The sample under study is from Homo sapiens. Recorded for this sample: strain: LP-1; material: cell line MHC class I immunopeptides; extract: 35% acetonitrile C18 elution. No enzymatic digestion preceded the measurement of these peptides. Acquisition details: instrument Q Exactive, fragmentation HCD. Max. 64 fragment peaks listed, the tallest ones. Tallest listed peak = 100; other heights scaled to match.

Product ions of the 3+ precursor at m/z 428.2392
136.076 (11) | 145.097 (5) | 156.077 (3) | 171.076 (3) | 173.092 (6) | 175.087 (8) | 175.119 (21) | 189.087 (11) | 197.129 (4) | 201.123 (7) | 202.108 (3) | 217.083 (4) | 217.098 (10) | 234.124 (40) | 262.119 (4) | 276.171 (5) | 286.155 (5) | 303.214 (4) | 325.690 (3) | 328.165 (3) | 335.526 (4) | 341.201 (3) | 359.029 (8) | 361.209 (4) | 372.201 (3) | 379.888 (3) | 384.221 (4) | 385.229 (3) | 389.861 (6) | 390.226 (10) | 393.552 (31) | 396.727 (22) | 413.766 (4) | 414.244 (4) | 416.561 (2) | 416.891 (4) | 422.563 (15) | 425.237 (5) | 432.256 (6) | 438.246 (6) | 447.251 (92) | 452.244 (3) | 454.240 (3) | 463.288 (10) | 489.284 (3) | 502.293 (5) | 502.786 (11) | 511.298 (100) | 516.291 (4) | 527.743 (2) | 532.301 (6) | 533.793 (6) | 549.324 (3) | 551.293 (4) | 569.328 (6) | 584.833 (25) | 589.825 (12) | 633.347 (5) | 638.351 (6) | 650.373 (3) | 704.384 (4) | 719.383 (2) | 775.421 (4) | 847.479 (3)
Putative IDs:
1. NFKTAATFARR (confident, 99%)
Mods: none; Formula: C57H91N19O15; Theoretical neutral mass: 1281.6942 Da; Mass error: +1.2 ppm; Organism: Homo sapiens; Residues whose order the peaks leave open: F8-R10
Peak assignments:
175.119,y1
549.324,y4
650.373,y5
325.690,y5^2
361.209,y6^2
396.727,y7^2
447.251,y8^2
511.298,y9^2
341.201,y9^3
584.833,y10^2
390.226,y10^3
262.119,b2
385.229,y3-17
532.301,y4-17
704.384,y6-17
775.421,y7-17
438.246,y8-18^2
502.293,y9-18^2
502.786,y9-17^2
372.201,b3-18
234.124,a2
422.563,parent-17^3
145.097,internal-TA-28
173.092,internal-TA
276.171,internal-FK